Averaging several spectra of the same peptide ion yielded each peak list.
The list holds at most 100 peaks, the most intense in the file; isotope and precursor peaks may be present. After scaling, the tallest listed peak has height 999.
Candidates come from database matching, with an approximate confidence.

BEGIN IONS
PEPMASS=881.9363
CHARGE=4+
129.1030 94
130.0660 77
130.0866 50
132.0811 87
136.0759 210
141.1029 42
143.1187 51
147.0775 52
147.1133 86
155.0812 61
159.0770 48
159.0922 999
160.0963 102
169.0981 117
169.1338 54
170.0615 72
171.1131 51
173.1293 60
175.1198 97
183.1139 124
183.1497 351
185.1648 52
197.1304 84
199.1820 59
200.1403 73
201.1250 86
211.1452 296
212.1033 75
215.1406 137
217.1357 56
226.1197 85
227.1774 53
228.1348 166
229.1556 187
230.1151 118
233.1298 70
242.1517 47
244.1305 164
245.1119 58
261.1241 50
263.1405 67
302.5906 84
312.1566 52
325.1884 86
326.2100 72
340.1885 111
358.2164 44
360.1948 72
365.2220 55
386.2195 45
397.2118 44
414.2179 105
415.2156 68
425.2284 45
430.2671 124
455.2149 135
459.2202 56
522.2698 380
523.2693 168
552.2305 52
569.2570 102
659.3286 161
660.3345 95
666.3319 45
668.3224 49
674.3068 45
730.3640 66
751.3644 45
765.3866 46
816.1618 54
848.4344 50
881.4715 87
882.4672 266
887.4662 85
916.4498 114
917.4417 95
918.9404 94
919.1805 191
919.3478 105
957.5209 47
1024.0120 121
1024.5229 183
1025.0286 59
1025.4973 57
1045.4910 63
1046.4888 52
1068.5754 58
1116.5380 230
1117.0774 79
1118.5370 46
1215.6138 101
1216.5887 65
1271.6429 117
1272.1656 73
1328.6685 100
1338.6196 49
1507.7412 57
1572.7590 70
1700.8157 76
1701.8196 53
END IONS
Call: AGVWPLEDN[+0.9840]PLVNAPHIQN[+0.9840]ELVAEWAHPYSR
Probability correct: 75%
Also possible: AGVWPLEDNPLVN[+0.9840]APHIQN[+0.9840]ELVAEWAHPYSR, probability 20%; AGVWPLEDN[+0.9840]PLVN[+0.9840]APHIQNELVAEWAHPYSR, probability 5%
The fragments leave the site open.
Assignments (best match):
Y immonium 136.08
W immonium 159.09
W immonium 13C 160.10
y1 175.12
a3 200.14
b3 228.13
y6+++ 244.13
internal PLE 340.19
a4 386.22
b4 414.22
y3 425.23
internal PLED 455.21
y4 522.27
y4 13C 523.27
y5 659.33
y5 13C 660.33
y6 730.36
y7 916.45
y7 13C 917.44
y17++ 1024.52
y17++ 13C 1025.03
b19-H2O++ 1025.50
y8 1045.49
y8 13C 1046.49
y9 1116.54
y19++ 1117.08
y10 1215.61
y22++ 1271.64
y22++ 13C 1272.17
y11 1328.67
y26++ 1507.74
y13 1572.76
y14 1700.82
y14 13C 1701.82

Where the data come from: The sample was taken from Escherichia coli. MS/MS fragmentation: HCD.